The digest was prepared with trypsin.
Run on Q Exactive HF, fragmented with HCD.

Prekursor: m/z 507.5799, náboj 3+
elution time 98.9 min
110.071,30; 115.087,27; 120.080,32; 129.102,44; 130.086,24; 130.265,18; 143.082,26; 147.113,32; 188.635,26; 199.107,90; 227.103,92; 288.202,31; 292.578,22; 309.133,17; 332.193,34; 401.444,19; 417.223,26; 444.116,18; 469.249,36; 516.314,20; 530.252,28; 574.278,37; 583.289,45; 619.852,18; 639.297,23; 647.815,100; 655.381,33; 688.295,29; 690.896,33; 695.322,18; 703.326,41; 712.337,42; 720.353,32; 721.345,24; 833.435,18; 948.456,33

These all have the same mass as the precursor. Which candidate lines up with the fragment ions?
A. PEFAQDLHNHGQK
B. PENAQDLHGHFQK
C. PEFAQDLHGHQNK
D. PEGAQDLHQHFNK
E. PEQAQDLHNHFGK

A, PEFAQDLHNHGQK. b and y ions with a match: 13 for A, 4 for B, 11 for C, 4 for D and 4 for E.

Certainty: 0.99
Assigned peaks:
imm(H): 110.07
imm(F): 120.08
y1-H2O: 129.10
y1-NH3: 130.09
y1: 147.11
a2: 199.11
b2: 227.10
y3: 332.19
y7²⁺: 417.22
y4: 469.25
y9-NH3²⁺: 530.25
y10²⁺: 574.28
y5: 583.29
y11-NH3²⁺: 639.30
y11²⁺: 647.82
b6: 688.30
y6-NH3: 703.33
y12²⁺: 712.34
y6: 720.35
y7: 833.44
y8: 948.46